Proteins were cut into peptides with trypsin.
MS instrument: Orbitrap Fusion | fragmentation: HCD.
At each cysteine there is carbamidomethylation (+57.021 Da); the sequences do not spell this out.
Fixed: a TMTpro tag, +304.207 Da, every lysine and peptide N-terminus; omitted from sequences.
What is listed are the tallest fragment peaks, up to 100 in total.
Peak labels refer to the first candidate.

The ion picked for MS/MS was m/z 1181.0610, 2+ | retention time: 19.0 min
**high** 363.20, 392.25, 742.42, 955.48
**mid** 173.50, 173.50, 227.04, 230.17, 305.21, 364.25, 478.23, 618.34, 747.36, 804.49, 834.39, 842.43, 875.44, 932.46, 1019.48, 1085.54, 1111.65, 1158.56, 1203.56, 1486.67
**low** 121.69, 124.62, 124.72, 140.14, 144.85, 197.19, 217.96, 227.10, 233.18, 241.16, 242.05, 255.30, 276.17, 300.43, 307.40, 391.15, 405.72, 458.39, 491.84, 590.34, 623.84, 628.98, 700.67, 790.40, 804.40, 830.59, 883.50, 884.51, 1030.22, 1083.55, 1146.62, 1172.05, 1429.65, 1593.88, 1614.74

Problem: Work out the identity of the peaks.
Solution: y2 (276.17); intact tag (305.21); y3 (363.20); a1 (364.25); b1 (392.25); y4 (478.23); a3 (590.34); b3 (618.34); y7 (747.36); b5 (804.40); y8 (834.39); b6 (875.44); b7 (932.46); y10 (1019.48); b9 (1158.56); parent-H2O^2 (1172.05); y12 (1203.56); y14 (1429.65); y15 (1486.67); b14 (1614.74)

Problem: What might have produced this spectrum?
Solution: SPEEGAGPEPSGQSPATDSTR (very strong, 99%)